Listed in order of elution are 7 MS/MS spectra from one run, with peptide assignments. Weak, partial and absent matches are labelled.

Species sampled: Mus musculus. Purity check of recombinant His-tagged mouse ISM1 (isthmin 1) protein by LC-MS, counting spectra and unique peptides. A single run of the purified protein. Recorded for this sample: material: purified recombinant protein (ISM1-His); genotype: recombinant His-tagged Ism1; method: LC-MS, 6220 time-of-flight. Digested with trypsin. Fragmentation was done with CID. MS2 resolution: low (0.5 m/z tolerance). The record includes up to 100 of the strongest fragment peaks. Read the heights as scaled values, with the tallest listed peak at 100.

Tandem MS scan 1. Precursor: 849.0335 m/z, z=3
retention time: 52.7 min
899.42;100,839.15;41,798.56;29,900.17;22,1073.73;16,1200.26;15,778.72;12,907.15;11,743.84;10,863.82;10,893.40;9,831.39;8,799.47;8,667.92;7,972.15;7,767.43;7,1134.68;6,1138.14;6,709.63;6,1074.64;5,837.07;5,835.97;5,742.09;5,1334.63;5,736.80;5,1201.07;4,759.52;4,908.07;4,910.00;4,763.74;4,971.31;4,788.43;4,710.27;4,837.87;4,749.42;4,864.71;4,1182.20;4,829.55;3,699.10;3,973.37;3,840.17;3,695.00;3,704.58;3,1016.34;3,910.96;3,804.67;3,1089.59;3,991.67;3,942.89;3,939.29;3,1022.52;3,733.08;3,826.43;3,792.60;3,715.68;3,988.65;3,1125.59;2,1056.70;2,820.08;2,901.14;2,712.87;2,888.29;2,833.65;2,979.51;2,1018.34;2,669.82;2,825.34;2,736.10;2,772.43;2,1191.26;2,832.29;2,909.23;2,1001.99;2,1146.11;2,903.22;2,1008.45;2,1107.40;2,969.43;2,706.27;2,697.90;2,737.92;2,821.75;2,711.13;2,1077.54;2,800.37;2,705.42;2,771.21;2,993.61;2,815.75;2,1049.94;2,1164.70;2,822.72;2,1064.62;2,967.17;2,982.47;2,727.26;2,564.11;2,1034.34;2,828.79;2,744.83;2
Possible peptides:
1. SMLSLESTTLAAQHC[+71.0371]C[+71.0371]YGDNMQ | 80%
Fragment matches:
| m/z | ion |
|---|---|
| 798.56 | y13++ |
| 899.42 | y15++ +TT |
| 1200.26 | b21++ |
| 831.39 | b8-H2O |
| 832.29 | b8-H2O 13C |

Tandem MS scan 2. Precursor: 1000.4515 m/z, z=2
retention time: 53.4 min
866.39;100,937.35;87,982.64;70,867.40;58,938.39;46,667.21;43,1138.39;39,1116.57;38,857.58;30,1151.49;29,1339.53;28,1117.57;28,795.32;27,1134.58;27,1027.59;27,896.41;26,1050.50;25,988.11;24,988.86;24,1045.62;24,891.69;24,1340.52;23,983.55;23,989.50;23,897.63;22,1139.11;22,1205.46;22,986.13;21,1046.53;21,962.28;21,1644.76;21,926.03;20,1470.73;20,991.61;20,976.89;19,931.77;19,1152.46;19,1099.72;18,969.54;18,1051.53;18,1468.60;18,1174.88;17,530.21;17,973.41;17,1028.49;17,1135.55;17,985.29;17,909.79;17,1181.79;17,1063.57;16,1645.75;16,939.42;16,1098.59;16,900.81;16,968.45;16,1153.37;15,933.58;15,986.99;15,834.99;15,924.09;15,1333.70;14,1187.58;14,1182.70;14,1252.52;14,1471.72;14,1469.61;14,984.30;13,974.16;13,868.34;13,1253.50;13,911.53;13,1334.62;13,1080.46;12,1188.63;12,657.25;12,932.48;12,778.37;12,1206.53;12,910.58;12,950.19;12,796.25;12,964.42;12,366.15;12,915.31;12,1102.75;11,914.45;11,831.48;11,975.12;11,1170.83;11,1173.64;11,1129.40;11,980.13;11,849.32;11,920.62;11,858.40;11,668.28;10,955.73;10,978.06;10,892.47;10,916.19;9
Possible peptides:
1. SMLSLESTTLAAQHC[+71.0371]C[+71.0371]Y | 90%
Fragment matches:
| m/z | ion |
|---|---|
| 530.21 | y3 +C[+71.0371]C[+71.0371]Y |
| 667.21 | y4 +H |
| 795.32 | y5 +Q |
| 866.39 | y6 +A |
| 937.35 | y7 +A |
| 1050.50 | y8 +L |
| 1151.49 | y9 +T |
| 1252.52 | y10 +T |
| 1339.53 | y11 +S |
| 1468.60 | y12 +E |
| 834.99 | y14++ +SL |
| 1063.57 | b10 |
| 1134.58 | b11 +A |
| 1333.70 | b13 +AQ |
| 1470.73 | b14 +H |
| 1644.76 | b15 +C[+71.0371] |
| 831.48 | b8-H2O |
| 932.48 | b9-H2O |
| 1045.62 | b10-H2O |
| 1116.57 | b11-H2O |
| 1187.58 | b12-H2O |
| 849.32 | b8 or y6-NH3 |
| 991.61 | prec-H2O++ |
| 668.28 | y4 13C |
| 796.25 | y5 13C |
| 867.40 | y6 13C |
| 938.39 | y7 13C |
| 1051.53 | y8 13C |
| 1117.57 | b11-H2O 13C |
| 1135.55 | b11 13C |
| 1152.46 | y9 13C |
| 1188.63 | b12-H2O 13C |
| 1253.50 | y10 13C |
| 1334.62 | b13 13C |
| 1340.52 | y11 13C |
| 1469.61 | y12 13C |
| 1471.72 | b14 13C |
| 1645.75 | b15 13C |

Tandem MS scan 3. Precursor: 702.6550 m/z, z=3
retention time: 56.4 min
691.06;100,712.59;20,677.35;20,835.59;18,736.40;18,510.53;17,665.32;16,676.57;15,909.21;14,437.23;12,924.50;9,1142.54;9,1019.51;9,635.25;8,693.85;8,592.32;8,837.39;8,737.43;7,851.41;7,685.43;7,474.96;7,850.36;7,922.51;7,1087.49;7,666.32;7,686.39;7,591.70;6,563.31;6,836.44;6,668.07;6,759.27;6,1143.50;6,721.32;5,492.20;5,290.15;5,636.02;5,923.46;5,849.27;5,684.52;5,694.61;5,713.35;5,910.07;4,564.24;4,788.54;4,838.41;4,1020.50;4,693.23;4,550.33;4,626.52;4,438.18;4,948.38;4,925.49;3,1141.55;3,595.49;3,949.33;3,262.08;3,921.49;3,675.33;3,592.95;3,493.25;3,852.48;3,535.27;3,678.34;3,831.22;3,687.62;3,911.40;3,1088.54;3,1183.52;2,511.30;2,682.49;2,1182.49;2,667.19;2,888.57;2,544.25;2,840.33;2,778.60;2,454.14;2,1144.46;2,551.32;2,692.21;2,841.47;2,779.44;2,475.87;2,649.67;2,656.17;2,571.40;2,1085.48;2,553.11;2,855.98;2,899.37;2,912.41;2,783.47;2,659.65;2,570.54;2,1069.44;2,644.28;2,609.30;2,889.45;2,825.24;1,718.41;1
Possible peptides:
1. PC[+71.0371]SYPTEVAYSTADIFDR | 90%
Fragment matches:
| m/z | ion |
|---|---|
| 290.15 | y2 +DR |
| 437.23 | y3 +F |
| 550.33 | y4 +I |
| 665.32 | y5 +D |
| 736.40 | y6 +A |
| 837.39 | y7 +T |
| 924.50 | y8 +S |
| 1087.49 | y9 +Y |
| 544.25 | y9++ |
| 693.85 | y12++ +EVA |
| 849.27 | b7 |
| 948.38 | b8 +V |
| 1019.51 | b9 +A |
| 510.53 | b9++ |
| 1182.49 | b10 +Y |
| 635.25 | b11++ +S |
| 721.32 | b13++ +TA |
| 835.59 | b15++ +DI |
| 712.59 | b13-H2O++ |
| 909.21 | b16++ or y16-H2O++ |
| 438.18 | y3 13C |
| 666.32 | y5 13C |
| 737.43 | y6 13C |
| 838.41 | y7 13C |
| 925.49 | y8 13C |
| 1020.50 | b9 13C |
| 1088.54 | y9 13C |

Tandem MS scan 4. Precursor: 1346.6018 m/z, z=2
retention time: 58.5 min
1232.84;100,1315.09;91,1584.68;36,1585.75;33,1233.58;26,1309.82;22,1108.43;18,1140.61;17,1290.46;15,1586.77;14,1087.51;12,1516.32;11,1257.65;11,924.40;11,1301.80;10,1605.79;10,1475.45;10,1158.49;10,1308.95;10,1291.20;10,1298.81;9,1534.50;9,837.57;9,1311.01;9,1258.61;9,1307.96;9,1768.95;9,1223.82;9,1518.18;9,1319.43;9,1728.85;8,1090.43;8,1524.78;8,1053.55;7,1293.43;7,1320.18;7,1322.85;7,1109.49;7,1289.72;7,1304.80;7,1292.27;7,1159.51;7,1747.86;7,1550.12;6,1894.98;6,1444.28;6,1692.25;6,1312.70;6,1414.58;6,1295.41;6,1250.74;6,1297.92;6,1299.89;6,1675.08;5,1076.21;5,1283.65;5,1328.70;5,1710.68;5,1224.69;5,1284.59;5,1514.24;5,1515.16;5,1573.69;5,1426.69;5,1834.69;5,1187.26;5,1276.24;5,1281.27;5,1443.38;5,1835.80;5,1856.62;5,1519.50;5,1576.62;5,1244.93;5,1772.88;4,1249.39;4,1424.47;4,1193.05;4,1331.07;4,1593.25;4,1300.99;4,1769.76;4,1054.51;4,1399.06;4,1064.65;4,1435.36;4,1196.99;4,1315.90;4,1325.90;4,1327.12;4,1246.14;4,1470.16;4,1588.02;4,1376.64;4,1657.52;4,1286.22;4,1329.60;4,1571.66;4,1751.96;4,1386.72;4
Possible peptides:
1. DLPSC[+71.0371]PC[+71.0371]SYPTEVAYSTADIFDR | 90%
Fragment matches:
| m/z | ion |
|---|---|
| 837.57 | y7 |
| 924.40 | y8 +S |
| 1087.51 | y9 +Y |
| 1158.49 | y10 +A |
| 1257.65 | y11 +V |
| 1386.72 | y12 +E |
| 1584.68 | y14 +PT |
| 1747.86 | y15 +Y |
| 1232.84 | y21++ |
| 1108.43 | b9 |
| 1534.50 | b13 |
| 1605.79 | b14 +A |
| 1768.95 | b15 +Y |
| 1090.43 | b9-H2O |
| 1140.61 | y19++ or y10-H2O |
| 1109.49 | b9 13C |
| 1159.51 | y10 13C |
| 1258.61 | y11 13C |
| 1585.75 | y14 13C |
| 1769.76 | b15 13C |

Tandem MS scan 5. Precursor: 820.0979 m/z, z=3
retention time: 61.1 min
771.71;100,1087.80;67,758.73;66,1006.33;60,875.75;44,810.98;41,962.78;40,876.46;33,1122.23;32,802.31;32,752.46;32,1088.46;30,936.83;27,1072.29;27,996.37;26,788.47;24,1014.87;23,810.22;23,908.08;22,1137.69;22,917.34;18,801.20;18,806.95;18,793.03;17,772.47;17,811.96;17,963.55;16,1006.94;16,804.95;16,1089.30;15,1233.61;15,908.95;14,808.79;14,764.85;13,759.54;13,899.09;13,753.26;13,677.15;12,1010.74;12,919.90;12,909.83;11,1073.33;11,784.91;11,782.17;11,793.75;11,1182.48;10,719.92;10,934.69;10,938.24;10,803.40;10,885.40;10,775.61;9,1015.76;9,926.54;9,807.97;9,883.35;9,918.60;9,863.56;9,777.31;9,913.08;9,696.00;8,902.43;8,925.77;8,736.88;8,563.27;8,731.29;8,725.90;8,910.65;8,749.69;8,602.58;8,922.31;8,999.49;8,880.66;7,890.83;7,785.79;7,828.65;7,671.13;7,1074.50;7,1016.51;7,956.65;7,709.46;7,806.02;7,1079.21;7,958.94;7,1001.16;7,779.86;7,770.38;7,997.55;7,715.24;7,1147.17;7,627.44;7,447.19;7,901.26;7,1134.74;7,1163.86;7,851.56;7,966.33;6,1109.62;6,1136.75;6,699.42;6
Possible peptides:
1. IAVYSC[+71.0371]PFDGMITETKGTVLIK picked at isotope +1 | 75%
Fragment matches:
| m/z | ion |
|---|---|
| 696.00 | y13++ |
| 875.75 | y16++ +PFD |
| 962.78 | y17++ +C[+71.0371] |
| 1006.33 | y18++ +S |
| 1087.80 | y19++ +Y |
| 447.19 | b4 |
| 758.73 | y7 or y20+++ |

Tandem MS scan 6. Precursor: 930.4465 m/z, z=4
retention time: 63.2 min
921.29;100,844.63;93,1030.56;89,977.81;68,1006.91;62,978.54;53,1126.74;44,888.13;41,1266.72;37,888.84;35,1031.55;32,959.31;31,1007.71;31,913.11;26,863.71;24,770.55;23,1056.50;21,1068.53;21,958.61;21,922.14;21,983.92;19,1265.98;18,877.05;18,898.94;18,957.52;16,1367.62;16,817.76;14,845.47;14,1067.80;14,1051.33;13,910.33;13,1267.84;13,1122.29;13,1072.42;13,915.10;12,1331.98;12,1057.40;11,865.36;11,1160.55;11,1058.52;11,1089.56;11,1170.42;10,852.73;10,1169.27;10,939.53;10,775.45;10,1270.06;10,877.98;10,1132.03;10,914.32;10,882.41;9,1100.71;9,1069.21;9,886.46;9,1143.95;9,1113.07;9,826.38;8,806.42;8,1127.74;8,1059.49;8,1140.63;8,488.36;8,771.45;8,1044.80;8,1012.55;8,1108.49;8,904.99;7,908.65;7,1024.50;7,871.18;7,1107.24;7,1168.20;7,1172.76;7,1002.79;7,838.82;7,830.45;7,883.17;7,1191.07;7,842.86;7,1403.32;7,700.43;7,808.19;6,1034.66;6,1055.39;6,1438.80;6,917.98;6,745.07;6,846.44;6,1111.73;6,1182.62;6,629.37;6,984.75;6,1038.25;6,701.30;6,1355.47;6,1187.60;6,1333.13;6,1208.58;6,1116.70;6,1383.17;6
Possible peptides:
1. VLEC[+71.0371]LASGIVMPDGSGIYDPC[+71.0371]EKEATDAIGHLDR picked at isotope +2 | 90%
Fragment matches:
| m/z | ion |
|---|---|
| 1068.53 | y10 |
| 1265.98 | y23++ |
| 888.13 | y24+++ +M |
| 958.61 | y26+++ +IV |
| 977.81 | y27+++ +G |
| 1006.91 | y28+++ +S |
| 1030.56 | y29+++ +A |
| 629.37 | b5 |
| 700.43 | b6 +A |
| 957.52 | b9 +SGI |
| 1056.50 | b10 +V |
| 1187.60 | b11 +M |
| 1132.03 | b21++ |
| 826.38 | b8-H2O |
| 1266.72 | b12-H2O |
| 1438.80 | b14-H2O |
| 1057.40 | b10 13C |
| 1267.84 | b12-H2O 13C |

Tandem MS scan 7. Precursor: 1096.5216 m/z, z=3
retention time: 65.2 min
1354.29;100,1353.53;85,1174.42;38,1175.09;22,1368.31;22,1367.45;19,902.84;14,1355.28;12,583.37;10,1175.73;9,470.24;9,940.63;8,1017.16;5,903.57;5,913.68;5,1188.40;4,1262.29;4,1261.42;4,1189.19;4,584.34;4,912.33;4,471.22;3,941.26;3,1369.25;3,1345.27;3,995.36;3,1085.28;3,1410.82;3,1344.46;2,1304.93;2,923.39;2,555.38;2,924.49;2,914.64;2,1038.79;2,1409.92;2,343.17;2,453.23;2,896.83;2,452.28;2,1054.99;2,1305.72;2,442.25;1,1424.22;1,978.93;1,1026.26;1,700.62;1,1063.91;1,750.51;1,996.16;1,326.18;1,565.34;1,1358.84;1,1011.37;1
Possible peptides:
1. [+27.9949]-VINDLPSC[+71.0371]PC[+71.0371]SYPTEVAYSTADIFDRIK | 35%
Fragment matches:
| m/z | ion |
|---|---|
| 913.68 | y16++ |
| 995.36 | y17++ +Y |
| 1174.42 | y20++ +PC[+71.0371]S |
| 1261.42 | y21++ +C[+71.0371] |
| 1304.93 | y22++ +S |
| 1353.53 | y23++ +P |
| 902.84 | y23+++ |
| 470.24 | b4 |
| 583.37 | b5 +L |
| 941.26 | b8 +PSC[+71.0371] |
| 923.39 | b8-H2O |
| 555.38 | a5 |
| 471.22 | b4 13C |
| 584.34 | b5 13C |